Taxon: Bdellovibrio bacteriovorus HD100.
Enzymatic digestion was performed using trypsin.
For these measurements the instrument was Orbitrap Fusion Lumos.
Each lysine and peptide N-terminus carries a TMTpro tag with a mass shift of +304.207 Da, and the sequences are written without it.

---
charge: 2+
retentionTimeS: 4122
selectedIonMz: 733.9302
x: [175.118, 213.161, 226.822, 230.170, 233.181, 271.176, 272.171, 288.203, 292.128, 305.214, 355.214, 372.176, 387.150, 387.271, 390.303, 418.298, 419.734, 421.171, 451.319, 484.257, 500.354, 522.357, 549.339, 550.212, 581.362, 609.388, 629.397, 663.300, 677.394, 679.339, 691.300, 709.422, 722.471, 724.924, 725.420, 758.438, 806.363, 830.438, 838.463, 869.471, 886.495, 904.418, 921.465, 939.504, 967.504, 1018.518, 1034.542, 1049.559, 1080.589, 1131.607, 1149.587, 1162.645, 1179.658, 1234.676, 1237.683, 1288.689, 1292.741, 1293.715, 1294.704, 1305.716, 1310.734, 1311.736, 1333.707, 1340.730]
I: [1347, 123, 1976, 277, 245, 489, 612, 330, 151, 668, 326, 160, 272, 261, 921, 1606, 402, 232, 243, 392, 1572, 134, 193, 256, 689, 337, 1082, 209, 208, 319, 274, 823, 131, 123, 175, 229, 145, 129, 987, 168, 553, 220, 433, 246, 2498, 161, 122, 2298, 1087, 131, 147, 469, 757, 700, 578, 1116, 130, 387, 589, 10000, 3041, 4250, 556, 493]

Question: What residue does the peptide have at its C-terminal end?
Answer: Arginine (R).

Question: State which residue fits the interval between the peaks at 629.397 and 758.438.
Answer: They sit 129.041 apart, and that matches glutamate (E) (residue mass 129.043).

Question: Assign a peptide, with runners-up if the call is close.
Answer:
1) IYQEEIVLR (99%)

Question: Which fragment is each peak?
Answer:
* 175.118 = y1
* 288.203 = y2
* 387.271 = y3
* 500.354 = y4
* 629.397 = y5
* 758.438 = y6
* 886.495 = y7
* 1049.559 = y8
* 418.298 = b1
* 581.362 = b2
* 709.422 = b3
* 838.463 = b4
* 967.504 = b5
* 1080.589 = b6
* 1179.658 = b7
* 1292.741 = b8
* 271.176 = y2-NH3
* 869.471 = y7-NH3
* 390.303 = a1
* 939.504 = a5
* 724.924 = precursor-H2O 2+
* 725.420 = precursor-NH3 2+
* 372.176 = internal-EEI
* 387.150 = internal-QEE
* 421.171 = internal-YQE
* 550.212 = internal-YQEE
* 305.214 = tag ion

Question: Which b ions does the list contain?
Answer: b1, b2, b3, b4, b5, b6, b7 and b8.

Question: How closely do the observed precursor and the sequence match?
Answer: theoretical_mz=733.9305; error=-0.5 ppm.

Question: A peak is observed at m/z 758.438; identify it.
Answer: The peak at m/z 758.438 comes from y6, that is, the last 6 residues (EEIVLR), charge 1+.